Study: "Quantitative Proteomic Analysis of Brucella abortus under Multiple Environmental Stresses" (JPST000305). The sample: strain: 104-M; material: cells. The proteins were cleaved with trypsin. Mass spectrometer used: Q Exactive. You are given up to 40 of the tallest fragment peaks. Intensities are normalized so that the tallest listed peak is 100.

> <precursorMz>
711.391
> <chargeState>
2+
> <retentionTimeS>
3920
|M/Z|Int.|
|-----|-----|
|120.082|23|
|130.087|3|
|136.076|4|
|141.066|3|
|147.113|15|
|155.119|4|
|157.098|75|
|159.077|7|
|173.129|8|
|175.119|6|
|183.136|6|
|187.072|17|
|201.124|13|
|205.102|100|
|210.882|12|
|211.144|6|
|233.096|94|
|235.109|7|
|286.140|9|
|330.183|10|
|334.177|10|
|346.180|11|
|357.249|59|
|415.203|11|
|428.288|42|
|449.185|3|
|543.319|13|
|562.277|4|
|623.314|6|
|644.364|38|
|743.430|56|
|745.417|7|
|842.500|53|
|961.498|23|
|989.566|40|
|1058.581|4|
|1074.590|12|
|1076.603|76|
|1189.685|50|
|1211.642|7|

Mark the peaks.
y1 +K 147.113, y3 +PI 357.249, y4 +A 428.288, y5 +D 543.319, y6 +T 644.364, y7 +V 743.430, y8 +V 842.500, y9 +F 989.566, y10 +S 1076.603, y11 +L 1189.685, b2 +TM 233.096, b3 +L 346.180, y1-NH3 130.087, y10-H2O 1058.581, b4-H2O 415.203, b5-H2O 562.277, a2 205.102, DA-CO internal 159.077, LS-CO internal 173.129, DA internal 187.072, LS internal 201.124, PI internal 211.144, SF internal 235.109, SFV internal 334.177, immonium F 120.082

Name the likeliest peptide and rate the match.
TMLSFVVTDAPIK (confidence 99%)

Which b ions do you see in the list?
b2 and b3.

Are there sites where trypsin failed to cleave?
No missed cleavages.

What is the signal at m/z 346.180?
That peak, m/z 346.180, is b3: the first 3 residues (TML), charge 1+.